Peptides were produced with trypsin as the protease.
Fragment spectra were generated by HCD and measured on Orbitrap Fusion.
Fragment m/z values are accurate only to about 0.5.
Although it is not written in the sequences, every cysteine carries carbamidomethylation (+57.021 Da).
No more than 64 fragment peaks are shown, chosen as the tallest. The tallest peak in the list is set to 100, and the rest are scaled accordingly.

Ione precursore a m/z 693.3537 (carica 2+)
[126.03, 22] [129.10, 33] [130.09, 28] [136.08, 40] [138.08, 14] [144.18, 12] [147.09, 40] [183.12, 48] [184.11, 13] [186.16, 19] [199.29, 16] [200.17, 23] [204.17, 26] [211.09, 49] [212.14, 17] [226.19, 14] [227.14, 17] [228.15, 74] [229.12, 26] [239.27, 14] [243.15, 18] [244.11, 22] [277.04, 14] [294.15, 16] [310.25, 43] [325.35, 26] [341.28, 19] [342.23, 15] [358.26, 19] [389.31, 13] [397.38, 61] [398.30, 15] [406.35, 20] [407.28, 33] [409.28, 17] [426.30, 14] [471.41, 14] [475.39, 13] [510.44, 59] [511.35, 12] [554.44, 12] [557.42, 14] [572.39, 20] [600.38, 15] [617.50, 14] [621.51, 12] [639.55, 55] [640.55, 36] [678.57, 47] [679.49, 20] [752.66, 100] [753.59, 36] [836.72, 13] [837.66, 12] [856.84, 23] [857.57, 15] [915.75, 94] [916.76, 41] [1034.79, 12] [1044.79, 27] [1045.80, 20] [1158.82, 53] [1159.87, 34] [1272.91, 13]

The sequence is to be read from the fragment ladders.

The neutral mass of the precursor (m/z 693.3537, 2+) is 1384.693 Da.

The y ions, taken from the C-terminus, build up from water plus a proton (19.018):
y1 147.09: +128.07 = K/Q
y2 310.25: +163.16 = Y
y3 397.38: +87.13 = S
y4 510.44: +113.06 = L/I
y5 639.55: +129.11 = E
y6 752.66: +113.11 = L/I
y7 915.75: +163.09 = Y
y8 1044.79: +129.04 = E
y9 1158.82: +114.03 = N
y10 1272.91: +114.09 = N
Intact peptide (MH+) less the final y ion: 112.79 = L/I

b series | from N-terminus | start H+ (1.007):
b2 228.15: +227.14 = possibly A + R, or K/Q + V, or L/I + N
b4 471.41: +243.26 = possibly D + K/Q, or E + N, or G + W, or R + S

The peptide matched here is LNNEYLELSYK; its mass is calculated as 1384.687 Da. Caveat: nothing in these steps tells L from I or K from Q.

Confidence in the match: 0.99
Peak identities: 136.08 -> Y immonium; 147.09 -> y1; 200.17 -> a2; 228.15 -> b2; 310.25 -> y2; 325.35 -> b3-NH3; 397.38 -> y3; 398.30 -> y3 13C; 471.41 -> b4; 510.44 -> y4; 511.35 -> y4 13C; 617.50 -> b5-NH3; 621.51 -> y5-H2O; 639.55 -> y5; 752.66 -> y6; 753.59 -> y6 13C; 915.75 -> y7; 916.76 -> y7 13C; 1044.79 -> y8; 1045.80 -> y8 13C; 1158.82 -> y9; 1159.87 -> y9 13C; 1272.91 -> y10